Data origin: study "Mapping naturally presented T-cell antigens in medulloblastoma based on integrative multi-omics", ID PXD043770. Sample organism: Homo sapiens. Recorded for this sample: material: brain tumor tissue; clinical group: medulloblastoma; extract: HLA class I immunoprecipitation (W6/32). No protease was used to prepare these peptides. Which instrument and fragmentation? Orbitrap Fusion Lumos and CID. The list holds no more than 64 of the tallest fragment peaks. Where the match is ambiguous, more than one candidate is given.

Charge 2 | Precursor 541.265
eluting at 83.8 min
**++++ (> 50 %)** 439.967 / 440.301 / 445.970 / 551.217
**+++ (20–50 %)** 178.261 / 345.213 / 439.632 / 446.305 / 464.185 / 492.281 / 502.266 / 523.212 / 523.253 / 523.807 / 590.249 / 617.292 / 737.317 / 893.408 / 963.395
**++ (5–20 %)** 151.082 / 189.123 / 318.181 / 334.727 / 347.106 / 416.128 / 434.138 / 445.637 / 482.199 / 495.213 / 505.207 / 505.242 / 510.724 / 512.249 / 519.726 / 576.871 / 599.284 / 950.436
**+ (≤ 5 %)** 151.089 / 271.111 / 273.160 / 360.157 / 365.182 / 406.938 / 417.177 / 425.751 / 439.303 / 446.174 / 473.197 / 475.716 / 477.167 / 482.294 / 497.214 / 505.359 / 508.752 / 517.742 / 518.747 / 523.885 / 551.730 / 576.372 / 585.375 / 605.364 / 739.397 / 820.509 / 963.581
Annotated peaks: 189.12 y2 | 345.21 y4 | 492.28 y5 | 605.36 y6 | 477.17 b4 | 590.25 b5 | 737.32 b6 | 893.41 b8 | 950.44 b9
Leading candidate: EEAM(+15.99)IFGVGL
Match confidence: 99%
Could also be: none
Modifications: oxidation on M4
Calculated mass: 1080.5161 Da
Intensity explained: 18%
Bonds covered: 5 of 9
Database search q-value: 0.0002
Source protein: Phosphatidylinositol 3,4,5-trisphosphate-dependent Rac exchanger 2 protein (PREX2, Q70Z35)
Species: Homo sapiens
Observed mass: 1080.515 Da
Order not fixed by the main ion series: E1-M4, G7-V8